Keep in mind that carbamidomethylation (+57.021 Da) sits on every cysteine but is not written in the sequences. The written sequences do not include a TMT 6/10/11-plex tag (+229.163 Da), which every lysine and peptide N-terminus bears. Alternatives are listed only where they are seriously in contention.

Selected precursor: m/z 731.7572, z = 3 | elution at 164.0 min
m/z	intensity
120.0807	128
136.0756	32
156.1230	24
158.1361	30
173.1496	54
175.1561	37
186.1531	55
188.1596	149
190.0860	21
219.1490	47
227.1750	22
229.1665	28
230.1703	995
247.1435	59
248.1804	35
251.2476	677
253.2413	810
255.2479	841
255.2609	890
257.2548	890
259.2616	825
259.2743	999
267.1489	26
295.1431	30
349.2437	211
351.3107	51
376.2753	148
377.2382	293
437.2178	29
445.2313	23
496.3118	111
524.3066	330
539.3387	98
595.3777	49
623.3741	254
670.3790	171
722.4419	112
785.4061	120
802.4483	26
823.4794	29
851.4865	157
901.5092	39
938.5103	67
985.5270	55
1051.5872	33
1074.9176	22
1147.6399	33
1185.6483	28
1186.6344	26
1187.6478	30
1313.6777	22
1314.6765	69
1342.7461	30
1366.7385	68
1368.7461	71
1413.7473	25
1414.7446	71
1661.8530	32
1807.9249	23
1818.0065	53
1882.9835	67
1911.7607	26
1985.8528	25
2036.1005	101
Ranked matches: {"FFVVESLKDMYK": "99%"}
Modified residues: only the fixed ones; Formula: C96[13C]12H168N17[15N]3O25S; Monoisotopic mass: 2192.2524 Da; Error: -1.2 ppm; Explained intensity: 30%; Bonds covered: 10 of 11; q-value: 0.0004; Precursor neutral mass: 2192.250 Da
Peaks accounted for:
y1 376.2753
y2 539.3387
y3 670.3790
y4 785.4061
b1 377.2382
b2 524.3066
b3 623.3741
b4 722.4419
b5 851.4865
b6 938.5103
a1 349.2437
a2 496.3118
a3 595.3777
imm F 120.0807
imm Y 136.0756
whole tag 230.1703

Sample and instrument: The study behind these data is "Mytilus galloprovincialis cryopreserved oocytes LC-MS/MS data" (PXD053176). The origin of the sample is Mytilus galloprovincialis. Sample details: material: oocytes; multiplexed conditions: seawater control, DMSO 1.5 M, ethylene glycol 1.5 M, each cryoprotectant with flash freezing or monitored slow freezing; fraction: 8. Proteolytic enzyme: trypsin. Note that the instrument was LTQ Orbitrap Elite.